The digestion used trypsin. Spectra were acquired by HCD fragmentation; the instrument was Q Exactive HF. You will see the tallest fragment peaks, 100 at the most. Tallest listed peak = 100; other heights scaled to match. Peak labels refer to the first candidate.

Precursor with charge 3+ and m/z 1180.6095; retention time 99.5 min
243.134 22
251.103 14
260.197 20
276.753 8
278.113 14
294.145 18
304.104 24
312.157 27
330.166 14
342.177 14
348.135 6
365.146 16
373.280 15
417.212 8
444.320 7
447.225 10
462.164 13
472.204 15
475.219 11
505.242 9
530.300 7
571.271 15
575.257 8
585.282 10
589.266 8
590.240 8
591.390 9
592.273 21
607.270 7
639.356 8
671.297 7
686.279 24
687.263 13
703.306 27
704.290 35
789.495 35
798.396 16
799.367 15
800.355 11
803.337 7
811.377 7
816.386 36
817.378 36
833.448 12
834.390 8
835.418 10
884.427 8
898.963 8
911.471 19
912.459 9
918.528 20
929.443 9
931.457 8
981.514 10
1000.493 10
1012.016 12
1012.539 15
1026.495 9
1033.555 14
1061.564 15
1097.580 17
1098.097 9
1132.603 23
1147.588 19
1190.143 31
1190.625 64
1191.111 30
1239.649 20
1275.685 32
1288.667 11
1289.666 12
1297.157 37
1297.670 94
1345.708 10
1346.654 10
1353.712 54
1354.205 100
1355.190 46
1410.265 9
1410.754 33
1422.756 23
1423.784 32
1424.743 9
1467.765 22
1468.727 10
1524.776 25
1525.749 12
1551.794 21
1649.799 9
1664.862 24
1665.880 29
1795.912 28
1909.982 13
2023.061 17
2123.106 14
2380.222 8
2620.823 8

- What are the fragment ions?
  {"260.197": "y2+", "373.280": "y3+", "444.320": "y4+", "591.390": "y5+", "789.495": "y7+", "918.528": "y8+", "1033.555": "y9+", "1147.588": "y10+", "1275.685": "y11+", "1422.756": "y12+", "1551.794": "y13+", "1664.862": "y14+", "1795.912": "y15+", "2023.061": "y17+", "1012.016": "y17++", "1061.564": "y18++", "1132.603": "y20++", "1239.649": "y22++", "1297.157": "y23++", "1353.712": "y24++", "1410.265": "y25++", "243.134": "b2+", "330.166": "b3+", "607.270": "b5+", "834.390": "b7+", "1288.667": "y23-NH3++", "312.157": "b3-H2O+", "475.219": "b4-H2O+", "589.266": "b5-H2O+", "590.240": "b5-NH3+", "703.306": "b6-H2O+", "704.290": "b6-NH3+", "816.386": "b7-H2O+", "817.378": "b7-NH3+", "342.177": "int NNL", "365.146": "int SYN", "417.212": "int PTFA", "505.242": "int YNNL", "530.300": "int PTFAI", "1297.670": "y23++ M+1", "1354.205": "y24++ M+1"}

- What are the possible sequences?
  ELSYNNLLDVDAAVNLMLEFKNDEPTFAILK (prob. 98%)